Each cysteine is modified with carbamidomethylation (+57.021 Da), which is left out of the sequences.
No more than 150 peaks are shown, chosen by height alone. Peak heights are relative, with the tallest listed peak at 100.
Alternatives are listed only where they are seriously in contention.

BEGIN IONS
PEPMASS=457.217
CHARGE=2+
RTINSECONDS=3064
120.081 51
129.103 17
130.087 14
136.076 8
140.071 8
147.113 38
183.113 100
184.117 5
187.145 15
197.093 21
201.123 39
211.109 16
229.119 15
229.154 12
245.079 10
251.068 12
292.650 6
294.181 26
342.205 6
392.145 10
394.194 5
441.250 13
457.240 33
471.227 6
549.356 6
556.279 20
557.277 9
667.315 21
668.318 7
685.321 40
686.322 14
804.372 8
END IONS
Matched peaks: 120.081 (imm F), 129.103 (y1-H2O), 130.087 (y1-NH3), 147.113 (y1), 201.123 (a2), 211.109 (b2-H2O), 229.119 (b2), 245.079 (internal ED), 294.181 (y2), 392.145 (internal EDF), 441.250 (y3), 556.279 (y4), 557.277 (y4 13C), 667.315 (y5-H2O), 668.318 (y5-H2O 13C), 685.321 (y5), 686.322 (y5 13C)
Match: EVEDFFK (prob. 0.99)
PTMs: none; Explained intensity: 59%; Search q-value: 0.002; From protein: Aminopeptidase (AO090023000645, Q2UGZ9); Residues: 829-835; Order not shown by the fragments: E1-V2

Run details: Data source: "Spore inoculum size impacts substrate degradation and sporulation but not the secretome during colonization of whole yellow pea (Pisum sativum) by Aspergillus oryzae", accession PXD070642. The study's record names Lathyrus oleraceus and Aspergillus oryzae RIB40. Recorded for this sample: material: aqueous extract of colonized pea; time: 7 days; medium: whole yellow pea (solid-state fermentation). Proteins were cut into peptides with trypsin. Note that the instrument was Orbitrap Exploris 480.